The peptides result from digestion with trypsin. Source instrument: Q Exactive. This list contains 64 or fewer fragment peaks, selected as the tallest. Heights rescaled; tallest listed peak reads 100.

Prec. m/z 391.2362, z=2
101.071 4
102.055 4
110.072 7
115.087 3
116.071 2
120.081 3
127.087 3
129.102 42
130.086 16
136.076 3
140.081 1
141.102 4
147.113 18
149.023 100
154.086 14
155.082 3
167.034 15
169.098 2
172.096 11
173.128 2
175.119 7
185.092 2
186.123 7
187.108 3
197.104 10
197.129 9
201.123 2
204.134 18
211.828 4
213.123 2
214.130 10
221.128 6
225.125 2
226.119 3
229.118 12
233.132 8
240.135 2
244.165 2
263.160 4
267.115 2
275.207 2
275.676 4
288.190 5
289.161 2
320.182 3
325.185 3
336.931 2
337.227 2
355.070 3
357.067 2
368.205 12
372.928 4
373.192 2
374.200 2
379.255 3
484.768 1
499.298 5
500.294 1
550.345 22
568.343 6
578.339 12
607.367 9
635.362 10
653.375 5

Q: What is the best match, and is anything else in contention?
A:
1. GRPGPLGK	high, 98%

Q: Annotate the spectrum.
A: 129.10 (y1-H2O); 130.09 (y1-NH3); 147.11 (y1); 186.12 (y2-H2O); 187.11 (y2-NH3); 197.10 (b2-NH3); 204.13 (y2); 214.13 (b2); 233.13 (b5++); 325.19 (internal-GPLG); 368.21 (b4); 550.35 (a6); 568.34 (y6); 578.34 (b6); 607.37 (a7); 635.36 (b7)

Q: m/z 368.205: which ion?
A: m/z: 368.205 | Ion: b4 | Description: the first 4 residues (GRPG), charge 1+

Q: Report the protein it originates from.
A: Liprin-alpha 1 (Ppfia1, B8QI33), residues 851 to 858.

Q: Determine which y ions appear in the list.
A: y1, y2 and y6.

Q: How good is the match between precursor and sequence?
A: Calculation gives m/z 391.2376, hence an error of -3.5 ppm.